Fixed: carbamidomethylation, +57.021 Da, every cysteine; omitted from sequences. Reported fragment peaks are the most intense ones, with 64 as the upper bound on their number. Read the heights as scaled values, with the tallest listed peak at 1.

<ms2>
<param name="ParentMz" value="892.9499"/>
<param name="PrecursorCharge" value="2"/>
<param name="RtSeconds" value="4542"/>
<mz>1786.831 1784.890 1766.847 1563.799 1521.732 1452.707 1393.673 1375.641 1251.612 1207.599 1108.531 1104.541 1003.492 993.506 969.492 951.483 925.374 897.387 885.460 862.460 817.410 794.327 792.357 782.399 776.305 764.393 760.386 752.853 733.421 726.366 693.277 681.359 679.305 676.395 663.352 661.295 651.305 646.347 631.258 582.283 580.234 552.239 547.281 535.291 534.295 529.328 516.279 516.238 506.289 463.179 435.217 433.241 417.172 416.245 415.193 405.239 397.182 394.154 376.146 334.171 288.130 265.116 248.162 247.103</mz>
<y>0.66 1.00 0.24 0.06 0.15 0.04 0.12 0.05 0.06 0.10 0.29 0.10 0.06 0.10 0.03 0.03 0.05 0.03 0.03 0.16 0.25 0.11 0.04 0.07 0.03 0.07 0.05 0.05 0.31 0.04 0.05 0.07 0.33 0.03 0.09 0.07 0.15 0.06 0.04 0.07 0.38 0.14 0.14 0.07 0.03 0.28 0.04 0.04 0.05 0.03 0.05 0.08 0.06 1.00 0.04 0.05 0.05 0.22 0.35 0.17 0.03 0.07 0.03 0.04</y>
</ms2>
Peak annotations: 1784.89 -> precursor | 817.41 -> y8 | 334.17 -> b3 | 547.28 -> y5 | 1104.54 -> y10 | 663.35 -> b6-H2O | 433.24 -> b4 | 764.39 -> b7-H2O | 681.36 -> b6 | 782.40 -> b7 | 1003.49 -> y9 | 1251.61 -> y11 | 646.35 -> y6 | 760.39 -> y7 | 516.28 -> b5-H2O | 726.37 -> y13^2 | 534.30 -> b5
Candidate: YGLVTFTWGNVSGIDR
Confidence: 99%
Formula: C82H121N21O24; Calculated mass: 1783.8893 Da; Explained intensity: 27%; Bonds covered: 9 of 15; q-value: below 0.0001; Precursor neutral mass: 1783.885 Da; Stretches of unproven order: Y1-L3, S12-R16

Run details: Protease for the digest: trypsin.